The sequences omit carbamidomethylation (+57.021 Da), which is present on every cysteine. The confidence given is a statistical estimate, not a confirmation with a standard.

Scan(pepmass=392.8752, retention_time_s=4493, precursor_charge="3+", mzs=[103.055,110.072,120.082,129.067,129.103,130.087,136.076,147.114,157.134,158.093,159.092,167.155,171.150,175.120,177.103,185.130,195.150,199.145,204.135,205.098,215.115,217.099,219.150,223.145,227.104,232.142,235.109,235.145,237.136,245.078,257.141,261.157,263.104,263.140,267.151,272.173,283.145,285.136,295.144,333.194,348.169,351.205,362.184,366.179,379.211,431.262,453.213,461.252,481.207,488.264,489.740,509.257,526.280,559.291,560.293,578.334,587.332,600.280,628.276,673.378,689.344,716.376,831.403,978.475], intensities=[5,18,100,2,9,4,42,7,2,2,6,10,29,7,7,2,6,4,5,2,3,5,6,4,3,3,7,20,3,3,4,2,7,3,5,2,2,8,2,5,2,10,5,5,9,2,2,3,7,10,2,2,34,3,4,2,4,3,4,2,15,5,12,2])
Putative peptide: VVFDEVHFGK, probability 99%
Bond coverage: 8 of 9 | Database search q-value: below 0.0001 | Protein's organism: Candida albicans | Order taken from the database: none
What each peak is:
  110.072 H immonium
  120.082 F immonium
  129.103 y1-H2O
  130.087 y1-NH3
  147.114 y1
  171.150 a2
  177.103 int(FG-CO)
  199.145 b2
  204.135 y2
  205.098 int(FG)
  235.109 int(FD-CO)
  237.136 int(VH)
  245.078 int(DE)
  257.141 int(HF-CO)
  263.104 int(FD)
  285.136 int(HF)
  333.194 y3-H2O
  348.169 int(EVH-H2O)
  351.205 y3
  366.179 int(EVH)
  481.207 int(DEVH)
  488.264 y4
  489.740 y8 2+
  587.332 y5
  716.376 y6
  831.403 y7
  978.475 y8

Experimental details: Material from Candida albicans was analysed. Recorded for this sample: material: isolated mitochondria; extract: FASP trypsin digest. Protease: trypsin. The spectra come from LTQ Orbitrap Elite, and fragmentation was by HCD.